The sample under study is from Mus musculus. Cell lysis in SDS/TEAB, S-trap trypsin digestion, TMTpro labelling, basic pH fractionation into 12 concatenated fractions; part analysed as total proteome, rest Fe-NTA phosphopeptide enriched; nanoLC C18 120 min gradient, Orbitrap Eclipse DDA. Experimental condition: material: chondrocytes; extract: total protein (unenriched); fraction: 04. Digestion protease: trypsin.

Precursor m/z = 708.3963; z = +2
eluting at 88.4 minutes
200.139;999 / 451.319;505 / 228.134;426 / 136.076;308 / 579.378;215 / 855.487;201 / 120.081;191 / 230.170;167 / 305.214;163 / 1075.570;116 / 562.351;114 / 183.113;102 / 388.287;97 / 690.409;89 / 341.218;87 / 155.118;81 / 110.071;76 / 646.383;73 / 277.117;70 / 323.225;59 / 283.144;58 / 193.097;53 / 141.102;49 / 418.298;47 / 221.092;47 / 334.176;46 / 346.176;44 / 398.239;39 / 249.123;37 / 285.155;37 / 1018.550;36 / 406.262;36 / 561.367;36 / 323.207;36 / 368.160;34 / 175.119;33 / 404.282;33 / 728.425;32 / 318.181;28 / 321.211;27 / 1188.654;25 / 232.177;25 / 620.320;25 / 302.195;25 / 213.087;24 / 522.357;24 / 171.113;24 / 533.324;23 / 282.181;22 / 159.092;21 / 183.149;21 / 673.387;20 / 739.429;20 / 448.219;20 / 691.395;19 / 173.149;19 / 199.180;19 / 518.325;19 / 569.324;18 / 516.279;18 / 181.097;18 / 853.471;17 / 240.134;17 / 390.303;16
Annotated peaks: 451.32 y(1), 579.38 y(2), 855.49 y(4), 1018.55 y(5), 1075.57 y(6), 1188.65 y(7), 228.13 b(2), 341.22 b(3), 398.24 b(4), 561.37 y(2)-H2O, 562.35 y(2)-NH3, 690.41 y(3)-H2O, 691.40 y(3)-NH3, 323.21 b(3)-H2O, 200.14 a(2), 171.11 internal-IG, 193.10 internal-GY-CO, 221.09 internal-GY, 249.12 internal-FE-CO, 277.12 internal-FE, 334.18 internal-IGY, 368.16 internal-GYF, 120.08 imm F, 136.08 imm Y, 305.21 intact tag
Suggested sequence: NIIGYFEQK[TMTpro]
Confidence in the match: 0.99
Modified residues: a TMTpro tag on K9
Chemical formula: C60[13C]7H103N13[15N]2O18
Theoretical neutral mass: 1414.7781 Da
Intensity explained: 72%
Bond coverage: 6 of 8
Protein: Endoplasmic reticulum resident protein 44 (Erp44, Q9D1Q6)
Position in protein: 162-170
Species: Mus musculus
Observed mass: 1414.778 Da
Residues the ladder does not order: N1-I2, F6-E7